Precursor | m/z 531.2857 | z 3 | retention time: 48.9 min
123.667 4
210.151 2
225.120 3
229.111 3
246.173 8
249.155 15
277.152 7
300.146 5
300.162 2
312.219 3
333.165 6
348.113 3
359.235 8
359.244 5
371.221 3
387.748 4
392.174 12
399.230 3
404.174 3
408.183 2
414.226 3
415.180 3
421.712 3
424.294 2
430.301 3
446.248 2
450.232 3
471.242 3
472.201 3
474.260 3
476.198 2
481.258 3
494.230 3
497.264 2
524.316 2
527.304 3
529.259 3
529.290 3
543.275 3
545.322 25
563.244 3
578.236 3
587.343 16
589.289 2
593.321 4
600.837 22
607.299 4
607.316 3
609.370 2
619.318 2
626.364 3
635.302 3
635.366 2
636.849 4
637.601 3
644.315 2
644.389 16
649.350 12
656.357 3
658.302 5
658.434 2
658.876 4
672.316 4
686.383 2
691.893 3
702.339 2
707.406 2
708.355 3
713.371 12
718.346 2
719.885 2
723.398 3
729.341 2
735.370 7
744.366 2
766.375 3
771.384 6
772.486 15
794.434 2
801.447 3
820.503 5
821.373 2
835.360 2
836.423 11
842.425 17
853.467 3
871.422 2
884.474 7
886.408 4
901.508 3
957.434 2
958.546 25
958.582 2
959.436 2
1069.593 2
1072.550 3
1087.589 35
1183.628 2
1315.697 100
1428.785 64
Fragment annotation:
  249.155 a2
  277.152 b2
  392.174 b3
  415.180 int DIEG
  430.301 y4
  471.242 int LDIE
  527.304 y5-18
  545.322 y5
  600.837 y11^2
  644.389 y6
  649.350 y12-18^2
  772.486 y7
  958.546 y9
  1069.593 y10-18
  1087.589 y10
  1183.628 y11-17
  1315.697 y12
  1428.785 y13
Plausible peptides:
* YLDIEGEKVDALVK, 99%
PTMs: none
Calculated mass: 1590.8505 Da
Bonds covered: 9 of 13
Neutral mass: 1590.835 Da

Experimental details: Protein cleavage by trypsin.